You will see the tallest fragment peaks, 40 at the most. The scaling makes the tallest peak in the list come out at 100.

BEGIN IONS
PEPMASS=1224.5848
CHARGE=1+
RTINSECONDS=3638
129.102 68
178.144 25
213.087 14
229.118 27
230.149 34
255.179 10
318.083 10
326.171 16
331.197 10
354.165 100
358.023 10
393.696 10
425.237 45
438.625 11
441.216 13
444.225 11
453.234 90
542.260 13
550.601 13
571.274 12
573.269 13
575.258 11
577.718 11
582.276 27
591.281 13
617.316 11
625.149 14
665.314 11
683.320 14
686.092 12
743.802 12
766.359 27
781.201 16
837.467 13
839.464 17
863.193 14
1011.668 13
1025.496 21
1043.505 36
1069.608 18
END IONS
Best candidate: [Gln->pyro-Glu]-QEIVETTKMY (confidence 0.99)
Modified residues: cyclisation to pyroglutamate on the N-terminus | Calculated mass: 1223.5744 Da | Backbone bonds with an ion: 6 of 9 | Taxon: Homo sapiens | Residues the ladder does not order: Q1-I3, K8-M9
Fragment matches:
mz,ion
441.216,y3 +KMY
542.260,y4 +T
354.165,b3 +[Gln->pyro-Glu]-QEI
453.234,b4 +V
582.276,b5 +E
683.320,b6 +T
1043.505,b9 +TKM
665.314,b6-H2O
766.359,b7-H2O
1025.496,b9-H2O
213.087,a2
326.171,a3
425.237,a4
229.118,VE internal
230.149,TK internal
331.197,TTK internal

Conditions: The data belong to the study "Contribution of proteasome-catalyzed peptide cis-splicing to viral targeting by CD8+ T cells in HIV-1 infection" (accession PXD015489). Taxon: Homo sapiens. The peptides were analyzed without enzymatic digestion. Tandem mass spectra were obtained on Orbitrap Fusion Lumos.